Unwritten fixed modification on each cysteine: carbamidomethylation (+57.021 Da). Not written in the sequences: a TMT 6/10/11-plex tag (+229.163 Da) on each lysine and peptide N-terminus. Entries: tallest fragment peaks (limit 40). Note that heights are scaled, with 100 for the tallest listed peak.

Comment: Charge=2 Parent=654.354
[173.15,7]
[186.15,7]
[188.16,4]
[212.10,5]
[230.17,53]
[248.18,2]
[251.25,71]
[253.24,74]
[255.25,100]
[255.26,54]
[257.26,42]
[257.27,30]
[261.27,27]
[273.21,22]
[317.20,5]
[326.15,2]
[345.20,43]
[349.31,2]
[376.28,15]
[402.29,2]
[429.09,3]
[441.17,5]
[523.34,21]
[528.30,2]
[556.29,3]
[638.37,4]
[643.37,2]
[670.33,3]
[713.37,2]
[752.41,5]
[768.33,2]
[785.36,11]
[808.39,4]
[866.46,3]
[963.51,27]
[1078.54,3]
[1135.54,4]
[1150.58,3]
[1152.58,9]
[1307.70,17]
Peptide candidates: {"DPNNDFK": "99%"}
Modified residues: only the fixed ones
Calculated monoisotopic mass: 1306.6923 Da
Matched intensity: 32%
Bonds covered: 6 of 6
Taxon: Cyprinodon variegatus
Annotated peaks: 230.17: cleaved tag | 317.20: a1 | 326.15: internal-PNN | 345.20: b1 | 376.28: y1 | 441.17: internal-PNND | 523.34: y2 | 528.30: a3 | 556.29: b3 | 638.37: y3 | 670.33: b4 | 752.41: y4 | 768.33: b5-NH3 | 785.36: b5 | 866.46: y5 | 963.51: y6 | 1307.70: prec

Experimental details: Species: Cyprinodon variegatus. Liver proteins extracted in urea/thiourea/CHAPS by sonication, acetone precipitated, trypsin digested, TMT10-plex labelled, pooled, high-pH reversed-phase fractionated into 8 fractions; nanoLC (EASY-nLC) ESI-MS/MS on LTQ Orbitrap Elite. Sample details: run type: fraction series; material: liver; sex: male; TMT mix: 5 ethinyl estradiol 100 ng/L pools and 5 solvent control (DMSO) pools; time: 7 days exposure. The proteins were cleaved with trypsin. Spectra were acquired on LTQ Orbitrap Elite.